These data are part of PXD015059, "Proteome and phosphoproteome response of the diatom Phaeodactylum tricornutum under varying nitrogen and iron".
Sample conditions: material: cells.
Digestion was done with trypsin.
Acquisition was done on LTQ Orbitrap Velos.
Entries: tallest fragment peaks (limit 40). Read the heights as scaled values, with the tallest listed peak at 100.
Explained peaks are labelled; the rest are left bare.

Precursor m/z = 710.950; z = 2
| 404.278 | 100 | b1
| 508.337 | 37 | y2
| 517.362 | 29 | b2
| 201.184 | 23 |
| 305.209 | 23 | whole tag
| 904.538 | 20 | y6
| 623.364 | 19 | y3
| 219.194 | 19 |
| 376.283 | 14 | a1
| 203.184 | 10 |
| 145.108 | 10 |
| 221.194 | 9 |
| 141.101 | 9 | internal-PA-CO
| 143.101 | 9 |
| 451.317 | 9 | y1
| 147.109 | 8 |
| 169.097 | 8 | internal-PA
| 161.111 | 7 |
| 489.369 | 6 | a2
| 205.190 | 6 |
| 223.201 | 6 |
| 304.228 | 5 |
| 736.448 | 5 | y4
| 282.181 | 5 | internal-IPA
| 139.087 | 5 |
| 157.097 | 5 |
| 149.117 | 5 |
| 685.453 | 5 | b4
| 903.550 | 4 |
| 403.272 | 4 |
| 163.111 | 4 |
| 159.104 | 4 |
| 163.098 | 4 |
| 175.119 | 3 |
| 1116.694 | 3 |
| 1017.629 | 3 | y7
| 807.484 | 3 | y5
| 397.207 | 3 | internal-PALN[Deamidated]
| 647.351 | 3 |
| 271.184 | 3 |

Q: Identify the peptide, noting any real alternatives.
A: [iTRAQ8plex]-VIPALN[Deamidated]GK[iTRAQ8plex]
Match confidence: 0.99
Not ruled out: nothing close

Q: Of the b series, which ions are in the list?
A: b1, b2 and b4.

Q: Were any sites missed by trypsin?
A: The peptide contains none.

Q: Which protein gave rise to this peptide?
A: Triosephosphate isomerase/glyceraldehyde-3-phosphate dehydrogenase (TPI-GapC3, Q9LE93), residues 499 to 506 (not unique: other genes encoding it, 1).